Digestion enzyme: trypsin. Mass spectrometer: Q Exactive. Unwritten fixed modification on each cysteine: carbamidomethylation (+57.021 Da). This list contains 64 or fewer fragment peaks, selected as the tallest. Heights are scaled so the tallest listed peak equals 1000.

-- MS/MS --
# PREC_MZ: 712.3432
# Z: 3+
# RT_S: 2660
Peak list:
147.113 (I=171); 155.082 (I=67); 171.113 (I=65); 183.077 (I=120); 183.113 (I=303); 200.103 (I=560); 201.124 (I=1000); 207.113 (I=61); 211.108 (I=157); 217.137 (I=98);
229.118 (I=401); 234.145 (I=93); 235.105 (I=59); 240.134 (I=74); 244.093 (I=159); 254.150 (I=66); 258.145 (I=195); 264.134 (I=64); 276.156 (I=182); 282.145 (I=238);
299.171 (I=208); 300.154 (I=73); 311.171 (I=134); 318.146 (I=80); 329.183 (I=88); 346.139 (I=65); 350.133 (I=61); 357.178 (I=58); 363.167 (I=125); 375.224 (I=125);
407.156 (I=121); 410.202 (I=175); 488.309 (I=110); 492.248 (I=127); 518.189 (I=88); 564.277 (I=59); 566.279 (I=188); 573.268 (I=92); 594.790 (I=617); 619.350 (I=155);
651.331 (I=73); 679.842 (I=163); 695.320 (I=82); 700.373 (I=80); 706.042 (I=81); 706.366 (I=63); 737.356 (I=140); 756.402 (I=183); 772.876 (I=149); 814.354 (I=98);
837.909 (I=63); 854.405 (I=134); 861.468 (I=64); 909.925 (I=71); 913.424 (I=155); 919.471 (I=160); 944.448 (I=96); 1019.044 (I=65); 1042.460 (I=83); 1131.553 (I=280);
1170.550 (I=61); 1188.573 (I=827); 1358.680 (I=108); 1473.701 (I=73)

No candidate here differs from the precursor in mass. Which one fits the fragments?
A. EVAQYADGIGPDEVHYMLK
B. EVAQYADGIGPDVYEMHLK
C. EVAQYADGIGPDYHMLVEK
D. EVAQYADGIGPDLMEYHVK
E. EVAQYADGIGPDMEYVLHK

C
Matching the b and y ions to the spectrum gives 15 for A, 16 for B, 20 for C, 15 for D and 15 for E.

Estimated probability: 0.99
Assigned peaks:
a2	201.124
y10	1188.573
y10++	594.790
AQ internal	200.103
b2	229.118
y9	1131.553
b3-H2O	282.145
VAQ internal	299.171
y2-H2O	258.145
y9++	566.279
y6	756.402
y2	276.156
b4-H2O	410.202
y1	147.113
y12++	679.842
y7	919.471
ADG internal	244.093
b2-H2O	211.108
y5	619.350
y14++	772.876
y13++	737.356
y15++	854.405
AQY internal	363.167
y3	375.224
YADG internal	407.156
y4	488.309
y12	1358.680
b5-H2O	573.268
y11++	651.331
b3	300.154
y13	1473.701
y16-NH3++	909.925
GP internal	155.082
VA internal	171.113
YA-CO internal	207.113
YAD internal	350.133
YA internal	235.105
ADGI internal	357.178